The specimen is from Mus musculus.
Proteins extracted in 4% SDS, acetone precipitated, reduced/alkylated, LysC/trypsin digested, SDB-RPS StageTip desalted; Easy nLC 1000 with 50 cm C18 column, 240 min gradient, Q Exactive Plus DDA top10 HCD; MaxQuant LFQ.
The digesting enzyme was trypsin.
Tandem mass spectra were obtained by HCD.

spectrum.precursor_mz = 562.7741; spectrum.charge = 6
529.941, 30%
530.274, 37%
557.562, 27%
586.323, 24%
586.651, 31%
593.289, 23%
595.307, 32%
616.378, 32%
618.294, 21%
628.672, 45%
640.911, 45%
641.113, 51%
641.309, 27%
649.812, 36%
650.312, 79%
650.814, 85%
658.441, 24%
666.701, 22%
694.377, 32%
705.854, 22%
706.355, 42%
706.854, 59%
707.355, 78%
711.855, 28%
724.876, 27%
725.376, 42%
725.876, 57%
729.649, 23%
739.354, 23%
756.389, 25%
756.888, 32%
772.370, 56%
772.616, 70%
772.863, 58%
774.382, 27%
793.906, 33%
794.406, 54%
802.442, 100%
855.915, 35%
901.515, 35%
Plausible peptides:
  TAIDEGYRHIDGAYVYHNEHEVGEAIREK [90%]
PTMs: none | Theoretical neutral mass: 3370.5967 Da | Error: +1.3 ppm | Intensity explained: 20% | Bonds covered: 7 of 28 | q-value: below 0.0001 | Species: Mus musculus | Order not fixed by the main ion series: T1-I10, D11-V15, N18-E21, G23-E24, A25-K29
Interpreted peaks:
  616.378 y(5)+
  802.442 y(7)+ +GE
  901.515 y(8)+ +V
  705.854 y(12)++
  774.382 y(13)++ +H
  855.915 y(14)++ +Y
  739.354 y(19)+++
  772.863 b(14)-H2O++